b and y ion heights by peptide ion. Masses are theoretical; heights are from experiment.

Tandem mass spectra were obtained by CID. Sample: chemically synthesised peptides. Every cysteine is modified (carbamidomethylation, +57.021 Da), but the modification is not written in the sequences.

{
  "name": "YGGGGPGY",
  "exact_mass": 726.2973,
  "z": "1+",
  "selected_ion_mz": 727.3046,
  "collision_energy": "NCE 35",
  "mz_array": [239.103, 336.155, 392.156, 393.177, 450.198, 489.209, 507.220, 546.231, 564.241],
  "intensity_array": [2, 100, 7, 33, 14, 18, 29, 31, 19],
  "ann": ["y2", "y3", "b5", "y4", "y5", "b6", "y6", "b7", "y7"]
}

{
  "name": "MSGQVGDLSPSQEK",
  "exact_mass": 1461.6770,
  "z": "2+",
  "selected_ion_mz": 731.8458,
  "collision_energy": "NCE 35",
  "mz_array": [219.080, 276.101, 404.214, 491.246, 503.228, 530.269, 560.250, 588.299, 622.810, 666.326, 675.277, 788.361, 875.393, 903.442, 960.463, 1059.478, 1187.536, 1244.612, 1316.579],
  "intensity_array": [2, 3, 10, 3, 21, 2, 2, 65, 3, 5, 65, 38, 22, 15, 100, 37, 8, 3, 4],
  "ann": ["b2", "b3", "y3", "y4", "b5", "y10²⁺", "b6", "y5", "y12²⁺", "y13²⁺", "b7", "b8", "b9", "y8", "y9", "b11", "b12", "y12", "b13"]
}

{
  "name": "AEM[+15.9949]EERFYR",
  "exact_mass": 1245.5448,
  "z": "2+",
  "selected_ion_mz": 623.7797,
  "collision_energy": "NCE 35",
  "mz_array": [175.119, 201.087, 321.180, 338.182, 348.122, 385.701, 450.222, 477.165, 485.251, 523.740, 588.261, 606.208, 641.352, 762.309, 770.394, 909.377, 1072.440],
  "intensity_array": [2, 5, 33, 10, 3, 76, 7, 7, 28, 100, 5, 26, 26, 7, 10, 5, 22],
  "ann": ["y1", "b2", "y4²⁺", "y2", "b3", "y5²⁺", "y6²⁺", "b4", "y3", "y7²⁺", "y8²⁺", "b5", "y4", "b6", "y5", "b7", "b8"]
}

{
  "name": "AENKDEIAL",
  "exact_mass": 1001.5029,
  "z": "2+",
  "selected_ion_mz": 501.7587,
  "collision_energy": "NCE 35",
  "mz_array": [201.087, 203.139, 315.130, 316.223, 400.693, 436.211, 443.225, 445.266, 466.240, 558.252, 560.293, 687.294, 688.388, 800.378, 802.430, 871.416],
  "intensity_array": [11, 32, 2, 3, 13, 100, 5, 2, 3, 2, 2, 8, 5, 77, 30, 68],
  "ann": ["b2", "y2", "b3", "y3", "b7²⁺", "b8²⁺", "b4", "y4", "y8²⁺", "b5", "y5", "b6", "y6", "b7", "y7", "b8"]
}

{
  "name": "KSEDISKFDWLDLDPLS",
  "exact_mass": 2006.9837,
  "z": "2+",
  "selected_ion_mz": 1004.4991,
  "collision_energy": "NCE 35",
  "mz_array": [316.187, 345.177, 431.214, 460.204, 525.759, 544.298, 573.288, 618.798, 659.325, 660.320, 675.340, 718.359, 732.854, 772.409, 774.901, 788.415, 789.396, 832.414, 846.909, 895.436, 896.936, 935.483, 940.452, 951.978, 958.488, 1050.510, 1073.515, 1220.583, 1236.589, 1348.678, 1349.674, 1435.710, 1464.701, 1548.794, 1577.785, 1663.821, 1692.812, 1879.896],
  "intensity_array": [22, 1, 8, 8, 1, 4, 10, 1, 7, 7, 5, 2, 6, 9, 3, 18, 18, 3, 100, 11, 4, 13, 6, 77, 27, 40, 3, 5, 14, 6, 29, 10, 20, 8, 15, 2, 64, 2],
  "ann": ["y3", "b3", "y4", "b4", "b9²⁺", "y5", "b5", "b10²⁺", "y6", "b6", "b11²⁺", "y12²⁺", "b12²⁺", "y7", "y13²⁺", "b7", "b13²⁺", "y14²⁺", "b14²⁺", "b15²⁺", "y15²⁺", "b8", "y16²⁺", "b16²⁺", "y8", "b9", "y9", "y10", "b10", "y11", "b11", "y12", "b12", "y13", "b13", "y14", "b14", "y16"]
}

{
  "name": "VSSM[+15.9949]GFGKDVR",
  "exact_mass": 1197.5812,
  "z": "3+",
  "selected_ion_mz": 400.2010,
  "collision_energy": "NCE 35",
  "mz_array": [187.108, 274.187, 361.203, 389.714, 463.208, 506.748, 512.742, 550.264],
  "intensity_array": [10, 35, 1, 3, 16, 53, 4, 100],
  "ann": ["b2", "y2", "y6²⁺", "y7²⁺", "b9²⁺", "y9²⁺", "b10²⁺", "y10²⁺"]
}

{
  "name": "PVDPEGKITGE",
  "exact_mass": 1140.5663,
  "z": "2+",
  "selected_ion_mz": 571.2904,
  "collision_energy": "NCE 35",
  "mz_array": [197.128, 205.082, 306.130, 312.155, 362.187, 409.208, 415.716, 419.214, 469.253, 473.230, 497.764, 522.764, 538.251, 547.309, 595.272, 604.330, 723.367, 733.373, 830.425, 836.451, 937.499, 945.452, 994.520, 1044.521],
  "intensity_array": [12, 5, 8, 54, 5, 3, 15, 5, 9, 19, 32, 19, 31, 15, 3, 13, 9, 6, 100, 19, 8, 71, 3, 6],
  "ann": ["b2", "y2", "y3", "b3", "b7²⁺", "b4", "y8²⁺", "y4", "b9²⁺", "y9²⁺", "b10²⁺", "y10²⁺", "b5", "y5", "b6", "y6", "b7", "y7", "y8", "b8", "b9", "y9", "b10", "y10"]
}